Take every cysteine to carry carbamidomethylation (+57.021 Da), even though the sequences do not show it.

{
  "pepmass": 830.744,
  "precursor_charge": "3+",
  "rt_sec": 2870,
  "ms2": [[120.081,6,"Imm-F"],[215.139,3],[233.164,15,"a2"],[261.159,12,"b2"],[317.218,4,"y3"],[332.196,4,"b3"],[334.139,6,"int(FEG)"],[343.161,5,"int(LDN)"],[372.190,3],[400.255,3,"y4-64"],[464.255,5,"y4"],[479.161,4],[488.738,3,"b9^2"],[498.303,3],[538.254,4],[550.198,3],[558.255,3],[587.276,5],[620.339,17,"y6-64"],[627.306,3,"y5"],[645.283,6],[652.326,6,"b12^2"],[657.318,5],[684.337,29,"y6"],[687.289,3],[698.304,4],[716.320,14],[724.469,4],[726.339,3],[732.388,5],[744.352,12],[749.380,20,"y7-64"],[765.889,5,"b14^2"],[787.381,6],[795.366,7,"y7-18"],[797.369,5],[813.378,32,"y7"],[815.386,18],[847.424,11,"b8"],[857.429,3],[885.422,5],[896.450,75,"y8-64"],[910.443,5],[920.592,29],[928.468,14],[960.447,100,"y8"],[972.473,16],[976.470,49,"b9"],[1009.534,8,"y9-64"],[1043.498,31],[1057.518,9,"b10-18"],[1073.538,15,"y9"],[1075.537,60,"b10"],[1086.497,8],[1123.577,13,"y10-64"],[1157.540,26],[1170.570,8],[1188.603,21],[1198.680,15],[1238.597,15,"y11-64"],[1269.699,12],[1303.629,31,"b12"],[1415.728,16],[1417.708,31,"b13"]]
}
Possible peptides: {"FLASGKQDEVLDNIFEGYM(+15.99)AVK": 0.99}
Mods: oxidation on M19
Elemental formula: C112H172N26O36S
Monoisotopic mass: 2489.2148 Da
Backbone bonds with an ion: 13 of 21
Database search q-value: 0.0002
Protein match: Phosphate acetyltransferase (PPAR00522_LOCUS16379, A0A7S0VCB8)
Position in protein: 102-123

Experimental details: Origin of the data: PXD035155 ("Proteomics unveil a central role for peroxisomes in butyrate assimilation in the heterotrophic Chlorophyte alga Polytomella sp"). Origin (species): Polytomella sp. SAG 198.80. Recorded for this sample: strain: SAG 198.80; material: cells; medium: HAP medium with acetate (1 gC/L); time: exponential growth phase. The peptides come from proteins digested with trypsin. Acquired on Q Exactive HF.